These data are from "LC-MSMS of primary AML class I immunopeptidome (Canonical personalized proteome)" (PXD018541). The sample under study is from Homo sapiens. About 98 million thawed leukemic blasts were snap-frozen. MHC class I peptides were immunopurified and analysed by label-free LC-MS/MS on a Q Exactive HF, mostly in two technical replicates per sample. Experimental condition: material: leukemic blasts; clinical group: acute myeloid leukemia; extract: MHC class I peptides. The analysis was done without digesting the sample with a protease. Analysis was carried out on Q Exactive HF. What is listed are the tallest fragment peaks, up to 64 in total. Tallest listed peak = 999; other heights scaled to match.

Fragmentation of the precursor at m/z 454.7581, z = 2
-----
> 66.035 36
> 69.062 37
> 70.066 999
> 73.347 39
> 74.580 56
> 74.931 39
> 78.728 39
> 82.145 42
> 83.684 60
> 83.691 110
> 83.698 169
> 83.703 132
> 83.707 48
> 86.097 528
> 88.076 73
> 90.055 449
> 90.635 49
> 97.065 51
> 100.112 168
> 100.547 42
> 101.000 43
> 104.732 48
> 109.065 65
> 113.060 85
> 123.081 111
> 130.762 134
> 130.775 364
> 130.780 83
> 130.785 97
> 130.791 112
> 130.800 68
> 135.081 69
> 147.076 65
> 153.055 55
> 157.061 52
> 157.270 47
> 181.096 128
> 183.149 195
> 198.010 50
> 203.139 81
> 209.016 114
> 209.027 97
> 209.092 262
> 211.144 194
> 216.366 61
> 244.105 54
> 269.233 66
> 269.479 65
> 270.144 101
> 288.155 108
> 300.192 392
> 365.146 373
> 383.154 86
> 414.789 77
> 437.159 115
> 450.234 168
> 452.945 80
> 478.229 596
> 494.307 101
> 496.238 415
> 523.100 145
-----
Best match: (-17.03)-QPSSLLPLA
Posterior probability: 99%
Modified residues: cyclisation to pyroglutamate on the N-terminus | Monoisotopic mass: 907.5015 Da | Error: +0.2 ppm | Bonds covered: 6 of 8 | Species: Homo sapiens | Neutral mass: 907.502 Da | Residues the ladder does not order: Q1-P2
Peak labels: 70.07 Imm-P, 86.10 Imm-L/I, 90.06 y1+, 181.10 a2+, 183.15 int. LP-CO, 203.14 y2+, 209.09 b2+, 211.14 int. LP, 270.14 int. SSL-H2O, 288.16 int. SSL, 300.19 y3+, 365.15 b4-H2O+, 383.15 b4+, 478.23 b5-H2O+, 496.24 b5+